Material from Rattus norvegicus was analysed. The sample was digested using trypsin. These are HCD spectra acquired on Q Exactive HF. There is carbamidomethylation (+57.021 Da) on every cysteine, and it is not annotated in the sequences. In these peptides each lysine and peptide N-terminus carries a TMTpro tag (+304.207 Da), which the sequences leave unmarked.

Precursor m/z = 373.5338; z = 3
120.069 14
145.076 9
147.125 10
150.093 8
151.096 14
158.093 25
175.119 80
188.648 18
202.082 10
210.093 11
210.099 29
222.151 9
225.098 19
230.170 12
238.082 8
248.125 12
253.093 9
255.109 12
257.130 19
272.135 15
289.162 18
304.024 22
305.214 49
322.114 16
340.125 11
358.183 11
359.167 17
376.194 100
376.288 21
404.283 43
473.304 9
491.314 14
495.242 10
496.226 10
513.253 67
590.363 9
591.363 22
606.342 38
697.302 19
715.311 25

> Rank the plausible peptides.
#1 VSDHSNR [99%]

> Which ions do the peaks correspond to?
[(376.194, "y3+"), (175.119, "y1+"), (513.253, "y4+"), (305.214, "cleaved tag"), (404.283, "b1+"), (606.342, "b3+"), (210.099, "y5+++"), (158.093, "y1-NH3+"), (715.311, "y6+"), (376.288, "a1+"), (225.098, "int. HS"), (697.302, "y6-H2O+"), (257.130, "y4++"), (289.162, "y2+"), (359.167, "y3-NH3+"), (322.114, "int. SDH-H2O"), (272.135, "y2-NH3+"), (491.314, "b2+"), (248.125, "y4-H2O++"), (358.183, "y3-H2O+"), (340.125, "int. SDH"), (495.242, "y4-H2O+"), (496.226, "y4-NH3+"), (202.082, "int. SN"), (253.093, "int. DH"), (473.304, "b2-H2O+")]